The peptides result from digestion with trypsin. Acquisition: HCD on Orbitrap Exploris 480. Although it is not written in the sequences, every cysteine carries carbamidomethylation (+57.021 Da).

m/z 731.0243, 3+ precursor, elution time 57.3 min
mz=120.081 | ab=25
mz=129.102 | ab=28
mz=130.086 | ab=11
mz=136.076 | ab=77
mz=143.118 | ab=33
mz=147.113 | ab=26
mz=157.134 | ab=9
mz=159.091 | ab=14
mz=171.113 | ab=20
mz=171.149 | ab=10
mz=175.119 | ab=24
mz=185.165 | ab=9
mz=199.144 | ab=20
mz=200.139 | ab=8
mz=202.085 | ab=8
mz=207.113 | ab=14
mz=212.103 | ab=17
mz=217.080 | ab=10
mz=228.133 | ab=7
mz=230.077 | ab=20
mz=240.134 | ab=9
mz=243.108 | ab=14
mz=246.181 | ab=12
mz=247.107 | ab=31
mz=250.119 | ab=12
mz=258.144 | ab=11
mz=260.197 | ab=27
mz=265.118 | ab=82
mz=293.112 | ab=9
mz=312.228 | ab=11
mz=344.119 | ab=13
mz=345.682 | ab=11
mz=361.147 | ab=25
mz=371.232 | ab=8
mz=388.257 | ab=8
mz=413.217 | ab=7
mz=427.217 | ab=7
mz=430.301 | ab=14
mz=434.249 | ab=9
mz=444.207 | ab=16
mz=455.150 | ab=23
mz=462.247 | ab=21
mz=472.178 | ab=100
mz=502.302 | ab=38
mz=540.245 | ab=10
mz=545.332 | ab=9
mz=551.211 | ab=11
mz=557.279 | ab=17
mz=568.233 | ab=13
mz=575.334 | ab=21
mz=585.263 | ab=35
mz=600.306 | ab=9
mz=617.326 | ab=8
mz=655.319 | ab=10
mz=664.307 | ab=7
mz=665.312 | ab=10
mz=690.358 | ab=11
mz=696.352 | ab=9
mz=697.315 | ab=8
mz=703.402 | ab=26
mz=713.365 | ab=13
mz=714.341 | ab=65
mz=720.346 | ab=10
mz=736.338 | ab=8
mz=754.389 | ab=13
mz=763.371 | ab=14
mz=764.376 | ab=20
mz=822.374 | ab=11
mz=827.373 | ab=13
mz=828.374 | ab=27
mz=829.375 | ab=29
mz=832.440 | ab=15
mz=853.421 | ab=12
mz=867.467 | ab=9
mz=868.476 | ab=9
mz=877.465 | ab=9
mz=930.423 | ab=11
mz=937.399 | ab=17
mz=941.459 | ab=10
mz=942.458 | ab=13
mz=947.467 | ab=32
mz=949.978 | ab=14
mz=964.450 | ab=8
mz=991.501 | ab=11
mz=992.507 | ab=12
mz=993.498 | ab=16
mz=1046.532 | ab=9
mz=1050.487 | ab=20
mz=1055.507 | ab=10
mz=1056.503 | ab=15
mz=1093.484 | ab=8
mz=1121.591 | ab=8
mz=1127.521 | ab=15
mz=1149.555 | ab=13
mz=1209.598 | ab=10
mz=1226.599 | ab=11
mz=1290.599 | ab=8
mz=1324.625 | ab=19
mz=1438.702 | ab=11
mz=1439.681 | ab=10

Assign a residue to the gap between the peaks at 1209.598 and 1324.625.
Observed difference: 115.027. Matching residue: asparagine (N) with deamidation. Residue mass: 115.027.

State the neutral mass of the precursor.
2190.051 Da = 3 × (m/z − 1.00728).

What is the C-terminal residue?
Lysine, i.e. K.

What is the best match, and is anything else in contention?
EYPNIHIN(deam)YVDEGATDIVK (almost certain, 98%)

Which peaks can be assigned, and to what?
a2 = 265.118, Y immonium = 136.076, y9 = 947.467, y1-H2O = 129.102, y7 = 703.402, y1 = 147.113, y5 = 575.334, int PNIH = 462.247, y12 = 1324.625, y8 = 832.440, b9-H2O = 1127.521, y17 2+ = 949.978, y2 = 246.181, y1-NH3 = 130.086, int PNIHIN(deam) = 690.358, y11 = 1209.598, y17-NH3 2+ = 941.459, b2 = 293.112, y10 = 1046.532, b6-H2O = 736.338, b8-H2O = 964.450

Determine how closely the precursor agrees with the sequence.
m/z (calc) = 731.0233; error = +1.4 ppm.

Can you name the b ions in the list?
b2.

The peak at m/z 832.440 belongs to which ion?
What appears at m/z 832.440 is y8, namely the last 8 residues (EGATDIVK), charge 1+.